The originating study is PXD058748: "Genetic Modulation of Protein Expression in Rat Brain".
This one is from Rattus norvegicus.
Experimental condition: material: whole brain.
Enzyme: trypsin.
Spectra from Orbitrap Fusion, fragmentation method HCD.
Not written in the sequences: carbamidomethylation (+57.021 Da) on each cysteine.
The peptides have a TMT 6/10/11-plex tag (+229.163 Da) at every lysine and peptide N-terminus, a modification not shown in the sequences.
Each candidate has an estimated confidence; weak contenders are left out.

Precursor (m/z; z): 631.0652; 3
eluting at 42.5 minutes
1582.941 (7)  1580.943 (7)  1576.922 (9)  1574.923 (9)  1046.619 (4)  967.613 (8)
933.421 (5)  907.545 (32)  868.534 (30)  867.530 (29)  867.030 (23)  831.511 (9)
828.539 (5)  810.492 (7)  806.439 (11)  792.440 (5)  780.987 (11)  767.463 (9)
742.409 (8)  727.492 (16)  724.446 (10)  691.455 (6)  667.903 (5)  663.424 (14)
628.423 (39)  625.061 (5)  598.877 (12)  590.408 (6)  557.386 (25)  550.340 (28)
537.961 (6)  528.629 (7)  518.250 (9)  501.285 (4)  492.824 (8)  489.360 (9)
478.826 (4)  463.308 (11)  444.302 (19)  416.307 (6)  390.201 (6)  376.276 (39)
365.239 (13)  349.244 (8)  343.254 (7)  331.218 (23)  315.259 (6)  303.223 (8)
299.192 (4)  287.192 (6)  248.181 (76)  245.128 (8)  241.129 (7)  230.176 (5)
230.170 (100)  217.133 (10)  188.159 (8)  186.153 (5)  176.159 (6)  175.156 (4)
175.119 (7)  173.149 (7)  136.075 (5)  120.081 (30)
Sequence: TILAVTRPFISSK
Confidence: 50%
Runners-up: TLLAVTRPFISSK (50%)
I/L variants: identical fragment masses.
Peak identities, assuming the first:
- 230.170: cleaved tag
- 376.276: y1+
- 628.423: b4+
- 907.545: y6+
- 120.081: Imm-F
- 550.340: y3+
- 557.386: b3+
- 331.218: b1+
- 444.302: b2+
- 727.492: b5+
- 663.424: y4+
- 463.308: y2+
- 780.987: y12++
- 217.133: int. PF-CO
- 724.446: y11++
- 492.824: b7++
- 303.223: a1+
- 967.613: b7-NH3+
- 245.128: int. PF
- 810.492: y5+
- 416.307: a2+
- 667.903: y10++
- 828.539: b6+
- 625.061: precursor-H2O+++
- 1046.619: y7-NH3+